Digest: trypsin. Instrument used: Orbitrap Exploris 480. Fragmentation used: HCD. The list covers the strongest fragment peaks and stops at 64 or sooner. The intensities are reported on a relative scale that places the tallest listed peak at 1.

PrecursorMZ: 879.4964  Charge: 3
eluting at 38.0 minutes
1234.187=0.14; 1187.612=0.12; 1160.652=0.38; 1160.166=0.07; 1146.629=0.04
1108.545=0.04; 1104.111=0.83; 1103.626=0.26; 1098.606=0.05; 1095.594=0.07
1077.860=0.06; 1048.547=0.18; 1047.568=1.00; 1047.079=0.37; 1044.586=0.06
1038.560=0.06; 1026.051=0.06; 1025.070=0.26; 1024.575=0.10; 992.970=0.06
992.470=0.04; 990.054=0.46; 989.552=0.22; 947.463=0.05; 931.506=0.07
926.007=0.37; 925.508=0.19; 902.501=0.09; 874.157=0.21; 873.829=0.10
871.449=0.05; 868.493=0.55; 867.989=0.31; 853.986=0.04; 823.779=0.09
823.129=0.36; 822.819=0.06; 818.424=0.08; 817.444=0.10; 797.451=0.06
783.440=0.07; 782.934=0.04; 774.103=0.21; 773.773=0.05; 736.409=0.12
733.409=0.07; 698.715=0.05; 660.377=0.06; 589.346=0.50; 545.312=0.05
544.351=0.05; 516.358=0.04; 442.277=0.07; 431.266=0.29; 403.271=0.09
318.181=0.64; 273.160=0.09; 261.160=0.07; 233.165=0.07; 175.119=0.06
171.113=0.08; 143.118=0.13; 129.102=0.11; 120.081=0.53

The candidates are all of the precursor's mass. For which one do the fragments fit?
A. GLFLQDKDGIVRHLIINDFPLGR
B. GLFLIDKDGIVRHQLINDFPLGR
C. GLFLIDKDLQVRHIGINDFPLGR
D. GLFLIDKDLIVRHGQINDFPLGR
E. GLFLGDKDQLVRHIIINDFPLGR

Candidate B: GLFLIDKDGIVRHQLINDFPLGR. Matches among the b and y ions: 13 for A, 21 for B, 18 for C, 18 for D and 13 for E.

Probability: 99%
Peak assignments: {"175.119": "y1+", "442.277": "y4+", "589.346": "y5+", "818.424": "y7+", "931.506": "y8+", "1044.586": "y9+", "733.409": "y12++", "782.934": "y13++", "867.989": "y15++", "925.508": "y16++", "989.552": "y17++", "1047.079": "y18++", "1103.626": "y19++", "1160.166": "y20++", "773.773": "y20+++", "171.113": "b2+", "318.181": "b3+", "431.266": "b4+", "544.351": "b5+", "902.501": "b8+", "1024.575": "b18++", "1146.629": "b20++", "1038.560": "y18-NH3++", "143.118": "a2+", "403.271": "a4+", "516.358": "a5+", "873.829": "p-NH3+++", "233.165": "int(LF-CO)", "261.160": "int(LF)", "120.081": "F immonium", "783.440": "y13++ iso1", "868.493": "y15++ iso1", "874.157": "p-NH3+++ iso1", "926.007": "y16++ iso1", "990.054": "y17++ iso1"}